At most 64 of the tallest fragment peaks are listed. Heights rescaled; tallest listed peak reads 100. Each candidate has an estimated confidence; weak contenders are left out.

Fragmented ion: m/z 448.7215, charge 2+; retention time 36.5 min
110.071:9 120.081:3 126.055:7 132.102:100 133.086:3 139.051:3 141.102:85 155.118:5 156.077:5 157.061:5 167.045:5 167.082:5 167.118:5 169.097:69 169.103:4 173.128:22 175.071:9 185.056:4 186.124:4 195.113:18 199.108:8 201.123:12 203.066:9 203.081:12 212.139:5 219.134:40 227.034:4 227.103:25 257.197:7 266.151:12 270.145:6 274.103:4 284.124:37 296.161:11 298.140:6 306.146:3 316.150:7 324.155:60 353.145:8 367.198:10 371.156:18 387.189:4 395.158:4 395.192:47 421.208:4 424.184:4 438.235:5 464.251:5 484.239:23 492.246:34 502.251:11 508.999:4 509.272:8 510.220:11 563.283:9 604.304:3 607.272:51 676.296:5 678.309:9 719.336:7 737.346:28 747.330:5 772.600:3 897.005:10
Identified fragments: 132.102 -> y1, 141.102 -> a2, 167.118 -> internal PP-CO, 169.097 -> b2, 175.071 -> internal DS-CO, 185.056 -> internal DS-H2O, 195.113 -> internal PP, 199.108 -> internal PE-CO, 201.123 -> y2-H2O, 203.066 -> internal DS, 219.134 -> y2, 227.103 -> internal PE, 266.151 -> b3, 274.103 -> internal ADS, 284.124 -> internal PAD, 298.140 -> internal EPA, 306.146 -> internal PPE-H2O, 316.150 -> y3-H2O, 324.155 -> internal PPE, 367.198 -> a4, 371.156 -> internal PADS, 387.189 -> y4-H2O, 395.192 -> b4, 421.208 -> internal PPEP, 464.251 -> a5, 484.239 -> y5-H2O, 492.246 -> b5, 502.251 -> y5, 510.220 -> internal PEPAD, 563.283 -> b6, 607.272 -> internal PPEPAD, 678.309 -> b7, 747.330 -> b8-H2O
Best hit: APPEPADSL (prob. 99%)
Matched intensity: 78%; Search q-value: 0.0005; From protein: Huntingtin-interacting protein 1 (HIP1, O00291); Location: 713-721; Measured neutral mass: 895.428 Da

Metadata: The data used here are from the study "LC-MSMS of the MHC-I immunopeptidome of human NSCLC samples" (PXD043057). Origin (species): Homo sapiens. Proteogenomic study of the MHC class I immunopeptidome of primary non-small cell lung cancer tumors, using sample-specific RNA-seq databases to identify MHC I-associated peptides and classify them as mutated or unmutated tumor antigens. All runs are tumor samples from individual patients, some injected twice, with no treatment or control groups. Recorded for this sample: material: lung tumor tissue; clinical group: non-small cell lung carcinoma; extract: MHC class I immunoprecipitation (W6/32), eluted peptides. No protease digestion was performed before the peptides were measured. Spectra were acquired on orbitrap.